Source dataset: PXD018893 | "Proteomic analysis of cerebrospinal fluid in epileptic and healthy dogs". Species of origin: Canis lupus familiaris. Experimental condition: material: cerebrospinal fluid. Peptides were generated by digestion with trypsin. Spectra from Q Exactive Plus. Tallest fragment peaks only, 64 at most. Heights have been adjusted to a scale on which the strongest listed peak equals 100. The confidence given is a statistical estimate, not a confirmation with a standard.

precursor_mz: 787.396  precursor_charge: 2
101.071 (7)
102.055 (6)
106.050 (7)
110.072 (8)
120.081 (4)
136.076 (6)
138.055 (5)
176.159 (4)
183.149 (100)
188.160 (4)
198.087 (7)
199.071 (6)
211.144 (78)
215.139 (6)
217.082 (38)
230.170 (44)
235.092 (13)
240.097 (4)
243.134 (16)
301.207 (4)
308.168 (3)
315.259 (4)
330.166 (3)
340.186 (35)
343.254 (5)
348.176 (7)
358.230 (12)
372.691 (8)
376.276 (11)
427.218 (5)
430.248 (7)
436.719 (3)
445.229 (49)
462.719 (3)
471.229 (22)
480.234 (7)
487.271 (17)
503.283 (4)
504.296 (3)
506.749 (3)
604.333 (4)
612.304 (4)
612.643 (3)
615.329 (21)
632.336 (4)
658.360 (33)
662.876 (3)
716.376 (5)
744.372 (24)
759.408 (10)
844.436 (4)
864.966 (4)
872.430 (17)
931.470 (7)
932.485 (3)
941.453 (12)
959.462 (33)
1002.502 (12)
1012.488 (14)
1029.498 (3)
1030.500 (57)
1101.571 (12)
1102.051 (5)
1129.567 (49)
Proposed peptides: {"[TMT6plex]-QEQEQSAVPLES": "very high, 99%"}
Elemental formula: C63[13C]4H109N16[15N]O26
Intensity explained: 77%
Bond coverage: 11 of 11
From protein: Apolipoprotein A-IV (APOA4, E2RE76)
Species: Canis lupus
Residues whose order the peaks leave open: none
Labelled peaks:
Imm-Q: 101.071
Imm-E: 102.055
y1: 106.050
internal-PL-CO: 183.149
internal-PL: 211.144
internal-LE-CO: 215.139
y2-H2O: 217.082
intact tag: 230.170
y2: 235.092
internal-LE: 243.134
y3-H2O: 330.166
internal-PLE: 340.186
y3: 348.176
b1: 358.230
y4-H2O: 427.218
y4: 445.229
b2: 487.271
b3: 615.329
a4: 716.376
b4: 744.372
a5: 844.436
b5: 872.430
a6: 931.470
b6-H2O: 941.453
b6: 959.462
a7: 1002.502
b7-H2O: 1012.488
b7: 1030.500
a8: 1101.571
b8: 1129.567